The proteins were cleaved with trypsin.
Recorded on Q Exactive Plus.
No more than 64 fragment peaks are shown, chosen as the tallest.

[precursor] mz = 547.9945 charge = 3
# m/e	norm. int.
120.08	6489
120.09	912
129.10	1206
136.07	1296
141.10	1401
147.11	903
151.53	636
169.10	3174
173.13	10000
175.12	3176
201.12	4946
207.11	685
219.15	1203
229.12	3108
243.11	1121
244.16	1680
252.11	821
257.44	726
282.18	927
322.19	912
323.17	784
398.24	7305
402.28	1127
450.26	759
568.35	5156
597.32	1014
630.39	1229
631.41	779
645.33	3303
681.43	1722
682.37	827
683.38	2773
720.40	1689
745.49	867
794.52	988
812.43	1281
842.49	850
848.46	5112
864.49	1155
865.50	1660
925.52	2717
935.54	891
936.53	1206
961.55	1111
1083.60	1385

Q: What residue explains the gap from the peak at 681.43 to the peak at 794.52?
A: The difference is 113.09, which corresponds to leucine or isoleucine (L/I), residue mass 113.08.

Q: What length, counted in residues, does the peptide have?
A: 16 residues.

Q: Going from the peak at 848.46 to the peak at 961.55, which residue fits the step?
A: A residue mass of 113.08, that of leucine or isoleucine (L/I), matches the observed gap of 113.09.

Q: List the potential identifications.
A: VELAHVAQLIGLPGPK
Confidence: 0.99
Other contenders: n/a

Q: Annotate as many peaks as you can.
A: 129.10 = y1-H2O, 147.11 = y1, 201.12 = a2, 229.12 = b2, 244.16 = y2, 322.19 = int LAH, 398.24 = y4, 568.35 = y6, 681.43 = y7, 720.40 = b7, 794.52 = y8, 848.46 = b8, 961.55 = b9

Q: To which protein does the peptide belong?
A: PCI domain-containing protein (TGGT1_227960, A0A125YTC9), residues 429 to 444.

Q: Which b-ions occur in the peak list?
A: b2, b7, b8 and b9.

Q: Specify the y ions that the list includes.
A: y1, y2, y4, y6, y7 and y8.